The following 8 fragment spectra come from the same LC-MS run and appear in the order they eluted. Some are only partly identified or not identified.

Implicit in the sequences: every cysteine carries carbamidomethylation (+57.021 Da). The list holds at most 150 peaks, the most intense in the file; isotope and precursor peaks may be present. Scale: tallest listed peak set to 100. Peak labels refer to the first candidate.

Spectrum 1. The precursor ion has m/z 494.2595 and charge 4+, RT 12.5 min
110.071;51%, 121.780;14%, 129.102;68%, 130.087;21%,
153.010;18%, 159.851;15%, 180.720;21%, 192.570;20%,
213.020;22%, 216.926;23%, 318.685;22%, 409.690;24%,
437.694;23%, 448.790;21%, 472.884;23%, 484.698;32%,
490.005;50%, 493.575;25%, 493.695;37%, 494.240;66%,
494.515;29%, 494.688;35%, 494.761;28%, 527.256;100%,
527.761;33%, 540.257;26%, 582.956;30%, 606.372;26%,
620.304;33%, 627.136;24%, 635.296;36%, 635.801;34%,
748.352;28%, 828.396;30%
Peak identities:
620.30,y(5)
828.40,y(7) +AH
527.26,y(9)++ +PQ
635.30,y(11)++ +SE
582.96,y(15)+++
606.37,b(5)
490.01,precursor-NH3++++
110.07,Imm-H
527.76,y(9)++ isotope
635.80,y(11)++ isotope
Peptide: KVLQHVSEPQAHQESTR
Estimated probability: 90%
Elemental formula: C83H136N28O28 | Theoretical neutral mass: 1973.0079 Da | Explained intensity: 39% | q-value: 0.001 | Protein match: Sperm acrosome-associated protein 9 (SPACA9, Q96E40)

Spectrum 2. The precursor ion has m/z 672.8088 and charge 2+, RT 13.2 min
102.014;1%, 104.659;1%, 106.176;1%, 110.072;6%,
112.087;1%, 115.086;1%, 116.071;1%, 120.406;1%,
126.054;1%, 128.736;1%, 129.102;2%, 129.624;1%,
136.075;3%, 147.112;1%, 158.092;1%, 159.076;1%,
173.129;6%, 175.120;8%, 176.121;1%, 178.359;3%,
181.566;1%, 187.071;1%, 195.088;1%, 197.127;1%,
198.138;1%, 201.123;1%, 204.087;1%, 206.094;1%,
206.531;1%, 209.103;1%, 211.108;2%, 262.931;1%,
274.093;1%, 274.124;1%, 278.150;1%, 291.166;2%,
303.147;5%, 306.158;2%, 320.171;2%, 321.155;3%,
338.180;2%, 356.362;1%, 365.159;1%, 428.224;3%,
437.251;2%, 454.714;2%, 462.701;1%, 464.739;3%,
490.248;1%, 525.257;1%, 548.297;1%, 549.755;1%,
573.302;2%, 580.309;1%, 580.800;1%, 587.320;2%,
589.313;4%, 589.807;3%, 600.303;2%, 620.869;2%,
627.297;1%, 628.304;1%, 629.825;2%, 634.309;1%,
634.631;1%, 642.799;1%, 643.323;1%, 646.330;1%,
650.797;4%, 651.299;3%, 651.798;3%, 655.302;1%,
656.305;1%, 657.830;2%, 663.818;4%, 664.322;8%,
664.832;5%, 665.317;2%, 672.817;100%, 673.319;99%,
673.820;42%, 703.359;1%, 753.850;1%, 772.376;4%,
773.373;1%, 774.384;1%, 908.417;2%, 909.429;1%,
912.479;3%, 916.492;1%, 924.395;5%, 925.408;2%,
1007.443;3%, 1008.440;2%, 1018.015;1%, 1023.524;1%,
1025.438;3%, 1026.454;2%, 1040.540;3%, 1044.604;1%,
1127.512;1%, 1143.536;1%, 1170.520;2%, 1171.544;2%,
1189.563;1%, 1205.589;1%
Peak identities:
175.12,y(1) +R
338.18,y(2) +Y
924.40,y(7)
462.70,y(7)++
1025.44,y(8) +T
320.17,b(2) +YR
1007.44,b(8)
1170.52,b(9) +Y
158.09,y(1)-NH3
321.16,y(2)-NH3
303.15,b(2)-NH3
112.09,Imm-R-NH3
136.08,Imm-Y
176.12,y(1) isotope
1008.44,b(8) isotope
Peptide: YRTPNCSQYR
Estimated probability: 90%
Elemental formula: C56H85N19O18S | Theoretical neutral mass: 1343.6041 Da | Explained intensity: 10% | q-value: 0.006 | Protein match: Serine protease inhibitor Kazal-type 2 (SPINK2, P20155)

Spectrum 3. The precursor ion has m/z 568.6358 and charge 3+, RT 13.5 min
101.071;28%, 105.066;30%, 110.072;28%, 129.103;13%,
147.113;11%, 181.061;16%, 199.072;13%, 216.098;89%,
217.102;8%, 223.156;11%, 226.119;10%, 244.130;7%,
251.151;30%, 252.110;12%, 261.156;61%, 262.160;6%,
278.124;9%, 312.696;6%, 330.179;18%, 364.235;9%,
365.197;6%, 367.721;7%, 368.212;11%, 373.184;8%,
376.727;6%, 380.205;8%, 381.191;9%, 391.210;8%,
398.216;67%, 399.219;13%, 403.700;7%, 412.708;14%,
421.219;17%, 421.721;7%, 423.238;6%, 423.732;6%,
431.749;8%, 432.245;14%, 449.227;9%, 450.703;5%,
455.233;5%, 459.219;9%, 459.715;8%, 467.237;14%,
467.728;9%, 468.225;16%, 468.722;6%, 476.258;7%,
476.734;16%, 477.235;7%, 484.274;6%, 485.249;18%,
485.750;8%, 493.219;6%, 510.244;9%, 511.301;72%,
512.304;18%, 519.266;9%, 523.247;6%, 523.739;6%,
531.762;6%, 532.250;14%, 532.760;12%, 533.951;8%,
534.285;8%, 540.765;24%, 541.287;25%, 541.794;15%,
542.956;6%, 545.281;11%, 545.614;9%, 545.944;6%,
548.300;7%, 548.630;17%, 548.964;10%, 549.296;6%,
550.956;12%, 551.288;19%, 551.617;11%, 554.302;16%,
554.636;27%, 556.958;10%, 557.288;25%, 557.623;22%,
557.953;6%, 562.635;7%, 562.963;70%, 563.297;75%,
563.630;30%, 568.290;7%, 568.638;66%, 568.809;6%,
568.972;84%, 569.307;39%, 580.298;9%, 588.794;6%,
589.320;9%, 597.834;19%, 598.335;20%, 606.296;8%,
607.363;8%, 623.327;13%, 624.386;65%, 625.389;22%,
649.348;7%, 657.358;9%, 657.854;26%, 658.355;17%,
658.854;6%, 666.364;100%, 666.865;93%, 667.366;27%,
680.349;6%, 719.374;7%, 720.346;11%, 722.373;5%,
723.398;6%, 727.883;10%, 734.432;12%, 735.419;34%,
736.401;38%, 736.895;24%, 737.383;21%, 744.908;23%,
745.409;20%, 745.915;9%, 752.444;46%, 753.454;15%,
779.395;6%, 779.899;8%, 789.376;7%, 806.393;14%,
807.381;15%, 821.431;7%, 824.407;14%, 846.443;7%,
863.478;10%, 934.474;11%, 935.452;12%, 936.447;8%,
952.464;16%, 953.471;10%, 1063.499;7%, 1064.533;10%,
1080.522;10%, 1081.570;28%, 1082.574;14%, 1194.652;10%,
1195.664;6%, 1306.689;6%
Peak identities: none made
Peptide: unassigned

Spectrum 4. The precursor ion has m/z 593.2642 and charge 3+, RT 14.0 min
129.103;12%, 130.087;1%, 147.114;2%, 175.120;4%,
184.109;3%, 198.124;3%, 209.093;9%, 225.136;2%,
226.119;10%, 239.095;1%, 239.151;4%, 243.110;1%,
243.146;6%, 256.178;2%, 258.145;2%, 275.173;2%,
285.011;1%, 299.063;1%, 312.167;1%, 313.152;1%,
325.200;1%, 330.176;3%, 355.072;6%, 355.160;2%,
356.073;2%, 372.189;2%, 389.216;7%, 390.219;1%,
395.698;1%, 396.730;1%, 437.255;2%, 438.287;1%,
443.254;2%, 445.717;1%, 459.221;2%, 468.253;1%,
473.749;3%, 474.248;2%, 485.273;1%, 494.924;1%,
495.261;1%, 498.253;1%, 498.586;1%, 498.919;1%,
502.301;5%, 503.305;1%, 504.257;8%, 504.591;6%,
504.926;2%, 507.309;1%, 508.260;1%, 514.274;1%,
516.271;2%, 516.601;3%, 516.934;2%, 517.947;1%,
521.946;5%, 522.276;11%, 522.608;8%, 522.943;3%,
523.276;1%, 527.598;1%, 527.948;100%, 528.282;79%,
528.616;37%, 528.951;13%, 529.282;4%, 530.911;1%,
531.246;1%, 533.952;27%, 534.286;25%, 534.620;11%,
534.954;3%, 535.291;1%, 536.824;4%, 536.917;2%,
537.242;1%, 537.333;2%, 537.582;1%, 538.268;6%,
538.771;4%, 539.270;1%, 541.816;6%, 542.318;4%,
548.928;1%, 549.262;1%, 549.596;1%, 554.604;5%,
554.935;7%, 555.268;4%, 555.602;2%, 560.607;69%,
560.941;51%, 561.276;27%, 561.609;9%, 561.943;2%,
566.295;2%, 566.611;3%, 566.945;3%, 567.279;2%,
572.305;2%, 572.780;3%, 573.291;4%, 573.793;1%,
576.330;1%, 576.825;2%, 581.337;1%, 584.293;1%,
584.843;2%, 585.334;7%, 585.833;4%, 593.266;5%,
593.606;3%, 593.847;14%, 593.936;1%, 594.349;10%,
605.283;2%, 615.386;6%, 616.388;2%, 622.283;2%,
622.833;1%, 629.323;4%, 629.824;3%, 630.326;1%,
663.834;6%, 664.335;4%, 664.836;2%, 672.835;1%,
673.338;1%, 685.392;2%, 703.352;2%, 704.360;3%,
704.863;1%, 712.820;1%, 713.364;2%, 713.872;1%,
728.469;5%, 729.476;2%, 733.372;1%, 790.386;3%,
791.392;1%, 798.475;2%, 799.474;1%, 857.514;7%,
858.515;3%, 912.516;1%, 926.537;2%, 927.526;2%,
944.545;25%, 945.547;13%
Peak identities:
175.12,y(1) +R
437.26,y(3) +VY
566.30,y(4) +E
703.35,y(5) +H
790.39,y(6) +S
395.70,y(6)++
473.75,y(7)++ +R
538.27,y(8)++ +E
256.18,b(2) +VR
549.26,y(4)-NH3
572.78,y(9)-H3PO4++
629.32,y(10)-H3PO4++
712.82,y(11)-H3PO4++
239.15,b(2)-NH3
325.20,b(3)-H3PO4
438.29,b(4)-H3PO4
605.28,b(5)-H3PO4
445.72,b(7)-H3PO4++
622.28,b(10)-H3PO4++
560.61,precursor-H3PO4+++
593.27,precursor+++
474.25,y(7)++ isotope
538.77,y(8)++ isotope
539.27,y(8)++ 2nd isotope
560.94,precursor-H3PO4+++ isotope
561.28,precursor-H3PO4+++ 2nd isotope
561.61,precursor-H3PO4+++ 3rd isotope
593.61,precursor+++ isotope
593.94,precursor+++ 2nd isotope
629.82,y(10)-H3PO4++ isotope
630.33,y(10)-H3PO4++ 2nd isotope
791.39,y(6) isotope
Peptide: VRS[+79.9663]LS[+79.9663]ERSHEVYR
Estimated probability: 99%
Elemental formula: C68H114N24O28P2 | Theoretical neutral mass: 1776.7710 Da | Explained intensity: 25% | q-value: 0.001 | Protein match: Protamine-2 (PRM2, P04554)

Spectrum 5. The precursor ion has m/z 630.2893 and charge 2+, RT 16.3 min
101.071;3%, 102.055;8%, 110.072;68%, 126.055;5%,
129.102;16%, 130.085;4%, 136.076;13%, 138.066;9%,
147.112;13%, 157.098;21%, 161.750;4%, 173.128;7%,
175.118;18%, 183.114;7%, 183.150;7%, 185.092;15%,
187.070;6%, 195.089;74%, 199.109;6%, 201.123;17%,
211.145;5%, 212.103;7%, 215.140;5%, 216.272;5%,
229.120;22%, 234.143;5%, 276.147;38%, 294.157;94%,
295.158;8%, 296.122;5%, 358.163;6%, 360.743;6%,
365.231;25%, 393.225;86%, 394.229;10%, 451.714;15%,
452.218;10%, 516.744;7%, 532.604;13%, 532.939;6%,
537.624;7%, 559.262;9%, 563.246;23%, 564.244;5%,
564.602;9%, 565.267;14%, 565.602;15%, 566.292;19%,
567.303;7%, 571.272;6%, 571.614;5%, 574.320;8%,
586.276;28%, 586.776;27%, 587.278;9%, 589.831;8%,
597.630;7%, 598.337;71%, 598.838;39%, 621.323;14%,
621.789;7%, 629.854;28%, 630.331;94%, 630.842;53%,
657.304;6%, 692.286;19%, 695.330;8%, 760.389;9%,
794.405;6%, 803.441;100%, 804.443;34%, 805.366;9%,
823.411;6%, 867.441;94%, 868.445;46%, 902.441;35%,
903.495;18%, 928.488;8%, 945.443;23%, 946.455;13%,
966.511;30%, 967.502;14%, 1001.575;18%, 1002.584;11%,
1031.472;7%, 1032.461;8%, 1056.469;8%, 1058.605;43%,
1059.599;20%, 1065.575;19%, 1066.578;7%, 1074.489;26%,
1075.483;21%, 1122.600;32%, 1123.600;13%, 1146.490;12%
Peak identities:
175.12,y(1) +R
563.25,y(5)
692.29,y(6) +E
805.37,y(7) +L
902.44,y(8) +P
451.71,y(8)++
1031.47,y(9) +E
1146.49,y(10) +D
229.12,b(2) +ID
358.16,b(3) +E
201.12,a(2)
621.79,precursor-NH3++
102.06,Imm-E
452.22,y(8)++ isotope
564.24,y(5) isotope
Peptide: IDEPLEGSEDR
Estimated probability: 90%
Elemental formula: C51H82N14O23 | Theoretical neutral mass: 1258.5677 Da | Explained intensity: 11% | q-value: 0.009 | Protein match: Heterogeneous nuclear ribonucleoprotein K (HNRNPK, P61978)
Likely co-fragmented peptide: HGVVPLATYM[+15.9949]R, 2+, precursor 630.33. Ions: b(2) 195.09, b(3) 294.16, b(4) 393.23, y(5) 657.30, y(7) 867.44, y(8) 966.51, y(9) 1065.58, y(10) 1122.60

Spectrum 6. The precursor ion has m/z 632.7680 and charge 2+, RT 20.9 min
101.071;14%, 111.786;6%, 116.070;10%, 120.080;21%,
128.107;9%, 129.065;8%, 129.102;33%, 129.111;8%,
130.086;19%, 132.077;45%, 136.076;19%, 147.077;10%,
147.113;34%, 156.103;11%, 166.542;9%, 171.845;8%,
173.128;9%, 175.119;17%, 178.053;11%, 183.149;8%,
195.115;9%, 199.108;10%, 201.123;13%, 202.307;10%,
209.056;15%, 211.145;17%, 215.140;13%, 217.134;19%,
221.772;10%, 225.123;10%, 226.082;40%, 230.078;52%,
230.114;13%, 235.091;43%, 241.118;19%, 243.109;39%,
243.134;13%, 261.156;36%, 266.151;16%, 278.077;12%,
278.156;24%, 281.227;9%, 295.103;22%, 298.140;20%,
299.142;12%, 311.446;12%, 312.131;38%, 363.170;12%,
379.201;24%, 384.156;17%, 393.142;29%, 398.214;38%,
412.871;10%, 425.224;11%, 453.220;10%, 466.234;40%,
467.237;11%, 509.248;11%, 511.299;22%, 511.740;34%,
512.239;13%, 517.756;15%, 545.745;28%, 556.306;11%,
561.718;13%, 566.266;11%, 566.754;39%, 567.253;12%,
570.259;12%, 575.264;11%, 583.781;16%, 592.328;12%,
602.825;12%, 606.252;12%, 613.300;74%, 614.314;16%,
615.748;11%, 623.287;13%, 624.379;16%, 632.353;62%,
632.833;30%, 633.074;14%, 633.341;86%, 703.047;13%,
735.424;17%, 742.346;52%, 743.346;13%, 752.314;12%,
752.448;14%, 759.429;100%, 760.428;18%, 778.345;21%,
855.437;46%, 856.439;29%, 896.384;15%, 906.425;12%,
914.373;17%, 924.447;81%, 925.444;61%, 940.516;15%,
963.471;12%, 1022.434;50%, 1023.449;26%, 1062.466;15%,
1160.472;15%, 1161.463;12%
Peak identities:
147.11,y(1) +K
278.16,y(2) +M
379.20,y(3) +T
466.23,y(4) +S
613.30,y(5) +F
742.35,y(6) +E
855.44,y(7) +L
1022.43,y(8) +S[+79.9663]
243.11,b(2) +NQ
129.10,y(1)-H2O
130.09,y(1)-NH3
924.45,y(8)-H3PO4
226.08,b(2)-NH3
312.13,b(3)-H3PO4
583.78,precursor-H3PO4++
101.07,Imm-Q
120.08,Imm-F
467.24,y(4) isotope
743.35,y(6) isotope
856.44,y(7) isotope
925.44,y(8)-H3PO4 isotope
Peptide: NQS[+79.9663]LEFSTMK
Estimated probability: 99%
Elemental formula: C50H82N13O21PS | Theoretical neutral mass: 1263.5207 Da | Explained intensity: 33% | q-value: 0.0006 | Protein match: A-kinase anchor protein 4 (AKAP4, Q5JQC9)

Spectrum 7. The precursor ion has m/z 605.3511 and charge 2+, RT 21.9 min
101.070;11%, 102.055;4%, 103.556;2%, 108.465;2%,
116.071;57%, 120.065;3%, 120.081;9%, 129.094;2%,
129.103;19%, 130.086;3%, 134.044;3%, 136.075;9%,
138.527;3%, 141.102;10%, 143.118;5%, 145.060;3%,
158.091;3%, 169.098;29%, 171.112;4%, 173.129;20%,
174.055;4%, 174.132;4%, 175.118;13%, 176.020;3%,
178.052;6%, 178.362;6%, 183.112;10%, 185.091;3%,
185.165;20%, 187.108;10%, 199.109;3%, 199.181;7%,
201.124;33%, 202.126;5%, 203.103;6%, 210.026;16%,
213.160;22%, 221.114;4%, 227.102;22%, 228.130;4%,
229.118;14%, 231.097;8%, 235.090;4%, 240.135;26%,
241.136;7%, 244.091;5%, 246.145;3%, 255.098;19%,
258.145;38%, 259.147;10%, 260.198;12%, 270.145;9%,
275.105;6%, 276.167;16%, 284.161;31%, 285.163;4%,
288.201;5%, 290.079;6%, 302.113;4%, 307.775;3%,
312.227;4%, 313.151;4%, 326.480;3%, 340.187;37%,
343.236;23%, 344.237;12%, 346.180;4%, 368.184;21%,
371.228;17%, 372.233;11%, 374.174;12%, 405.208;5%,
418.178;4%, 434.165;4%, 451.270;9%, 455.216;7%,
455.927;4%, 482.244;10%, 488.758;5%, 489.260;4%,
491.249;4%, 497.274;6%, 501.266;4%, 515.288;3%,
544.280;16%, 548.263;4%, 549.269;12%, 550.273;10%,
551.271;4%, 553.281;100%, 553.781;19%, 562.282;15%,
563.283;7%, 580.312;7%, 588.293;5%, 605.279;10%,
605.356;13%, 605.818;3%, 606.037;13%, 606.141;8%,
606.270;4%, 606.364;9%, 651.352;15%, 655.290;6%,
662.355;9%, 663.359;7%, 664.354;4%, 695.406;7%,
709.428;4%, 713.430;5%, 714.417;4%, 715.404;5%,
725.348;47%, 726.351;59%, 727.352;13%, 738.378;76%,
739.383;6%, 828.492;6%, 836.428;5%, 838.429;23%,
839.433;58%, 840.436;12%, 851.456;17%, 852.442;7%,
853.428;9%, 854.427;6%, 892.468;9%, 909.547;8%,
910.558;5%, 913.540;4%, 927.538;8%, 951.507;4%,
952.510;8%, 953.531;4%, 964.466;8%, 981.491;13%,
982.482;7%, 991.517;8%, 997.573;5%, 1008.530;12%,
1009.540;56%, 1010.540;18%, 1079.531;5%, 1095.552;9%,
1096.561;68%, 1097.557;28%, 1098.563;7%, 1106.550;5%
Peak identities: none made
Peptide: no peptide assigned

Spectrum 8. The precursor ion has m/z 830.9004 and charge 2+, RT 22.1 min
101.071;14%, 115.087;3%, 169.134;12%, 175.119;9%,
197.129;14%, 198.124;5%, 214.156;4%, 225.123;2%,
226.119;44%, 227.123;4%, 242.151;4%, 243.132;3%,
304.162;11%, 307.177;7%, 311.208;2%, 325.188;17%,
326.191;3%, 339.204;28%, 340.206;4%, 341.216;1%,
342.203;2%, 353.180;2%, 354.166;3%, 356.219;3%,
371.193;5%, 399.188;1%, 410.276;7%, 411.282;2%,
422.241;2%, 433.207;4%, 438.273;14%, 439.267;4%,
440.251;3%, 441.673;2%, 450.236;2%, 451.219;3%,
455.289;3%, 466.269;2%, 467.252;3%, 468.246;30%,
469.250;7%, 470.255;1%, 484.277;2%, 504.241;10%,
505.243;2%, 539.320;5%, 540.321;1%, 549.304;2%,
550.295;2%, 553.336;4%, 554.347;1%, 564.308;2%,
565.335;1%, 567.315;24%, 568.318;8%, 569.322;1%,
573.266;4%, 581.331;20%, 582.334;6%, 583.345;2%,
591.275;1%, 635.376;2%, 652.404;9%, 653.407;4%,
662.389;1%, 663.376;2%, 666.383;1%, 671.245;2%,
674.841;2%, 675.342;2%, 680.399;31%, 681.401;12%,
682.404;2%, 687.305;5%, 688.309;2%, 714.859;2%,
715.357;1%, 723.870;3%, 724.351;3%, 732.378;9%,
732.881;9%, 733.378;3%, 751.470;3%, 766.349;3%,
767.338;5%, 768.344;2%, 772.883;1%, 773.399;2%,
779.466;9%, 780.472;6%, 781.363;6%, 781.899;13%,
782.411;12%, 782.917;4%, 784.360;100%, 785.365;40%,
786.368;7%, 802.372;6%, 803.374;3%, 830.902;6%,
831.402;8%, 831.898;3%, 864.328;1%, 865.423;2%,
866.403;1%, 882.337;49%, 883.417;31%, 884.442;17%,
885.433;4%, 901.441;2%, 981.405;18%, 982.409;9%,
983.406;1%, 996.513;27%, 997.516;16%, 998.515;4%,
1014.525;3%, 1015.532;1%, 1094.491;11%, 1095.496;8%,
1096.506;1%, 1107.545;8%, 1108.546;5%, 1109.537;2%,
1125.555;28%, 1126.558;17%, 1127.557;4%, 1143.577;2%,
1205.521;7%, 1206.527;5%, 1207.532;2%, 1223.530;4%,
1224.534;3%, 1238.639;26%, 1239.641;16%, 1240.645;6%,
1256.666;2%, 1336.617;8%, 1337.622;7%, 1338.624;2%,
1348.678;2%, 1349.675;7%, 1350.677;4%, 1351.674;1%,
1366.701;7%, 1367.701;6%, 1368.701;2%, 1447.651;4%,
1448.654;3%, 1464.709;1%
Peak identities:
175.12,y(1) +R
304.16,y(2) +E
433.21,y(3) +E
504.24,y(4) +A
671.25,y(5) +S[+79.9663]
882.34,y(7) +PN
441.67,y(7)++
981.41,y(8) +V
1094.49,y(9) +I
1223.53,y(10) +E
1336.62,y(11) +L
781.36,y(13)++ +PQ
197.13,b(2) +VP
325.19,b(3) +Q
438.27,b(4) +L
567.32,b(5) +E
680.40,b(6) +I
779.47,b(7) +V
573.27,y(5)-H3PO4
687.31,y(6)-H3PO4
784.36,y(7)-H3PO4
864.33,y(7)-H2O
996.51,y(9)-H3PO4
1125.56,y(10)-H3PO4
1205.52,y(10)-H2O
1238.64,y(11)-H3PO4
1366.70,y(12)-H3PO4
1447.65,y(12)-NH3
732.38,y(13)-H3PO4++
307.18,b(3)-H2O
549.30,b(5)-H2O
662.39,b(6)-H2O
663.38,b(6)-NH3
169.13,a(2)
410.28,a(4)
539.32,a(5)
652.40,a(6)
751.47,a(7)
830.90,precursor++
198.12,internal PQ-CO
214.16,internal QL-CO
226.12,internal PQ
242.15,internal QL
339.20,internal PQL
342.20,internal EIV
353.18,internal QLE-H2O
356.22,internal LEI
371.19,internal QLE
455.29,internal LEIV
468.25,internal PQLE
484.28,internal QLEI
581.33,internal PQLEI
101.07,Imm-Q
227.12,internal PQ isotope
326.19,b(3) isotope
340.21,internal PQL isotope
411.28,a(4) isotope
469.25,internal PQLE isotope
470.26,internal PQLE 2nd isotope
505.24,y(4) isotope
540.32,a(5) isotope
568.32,b(5) isotope
569.32,b(5) 2nd isotope
582.33,internal PQLEI isotope
653.41,a(6) isotope
681.40,b(6) isotope
682.40,b(6) 2nd isotope
688.31,y(6)-H3PO4 isotope
732.88,y(13)-H3PO4++ isotope
733.38,y(13)-H3PO4++ 2nd isotope
780.47,b(7) isotope
785.37,y(7)-H3PO4 isotope
786.37,y(7)-H3PO4 2nd isotope
831.40,precursor++ isotope
831.90,precursor++ 2nd isotope
982.41,y(8) isotope
983.41,y(8) 2nd isotope
997.52,y(9)-H3PO4 isotope
998.52,y(9)-H3PO4 2nd isotope
1095.50,y(9) isotope
1096.51,y(9) 2nd isotope
1126.56,y(10)-H3PO4 isotope
1127.56,y(10)-H3PO4 2nd isotope
1206.53,y(10)-H2O isotope
1207.53,y(10)-H2O 2nd isotope
1224.53,y(10) isotope
1239.64,y(11)-H3PO4 isotope
1240.65,y(11)-H3PO4 2nd isotope
1337.62,y(11) isotope
1338.62,y(11) 2nd isotope
1367.70,y(12)-H3PO4 isotope
1368.70,y(12)-H3PO4 2nd isotope
1448.65,y(12)-NH3 isotope
Peptide: VPQLEIVPNS[+79.9663]AEER
Estimated probability: 99%
Elemental formula: C68H114N19O27P | Theoretical neutral mass: 1659.7869 Da | Explained intensity: 82% | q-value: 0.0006 | Protein match: Alpha-S1-casein (CSN1S1, P02662)

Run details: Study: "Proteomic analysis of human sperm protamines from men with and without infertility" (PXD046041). The sample was prepared from Homo sapiens. The study assesses protamine isoforms and post-translational modifications in human sperm to find how they differ in infertile men with reduced sperm motility or low sperm count. Sperm from fertile normozoospermic men, infertile asthenozoospermic men and infertile oligoasthenoteratozoospermic men were analysed by top-down and bottom-up LC-MS. These bottom-up runs digest gel-isolated protamine bands with trypsin, chymotrypsin or elastase. Sample conditions: material: sperm; extract: acid-extracted protamines, gel bands of protamine 1 and 2. Protein cleavage by trypsin. The experiment used Orbitrap Fusion Lumos as its mass spectrometer.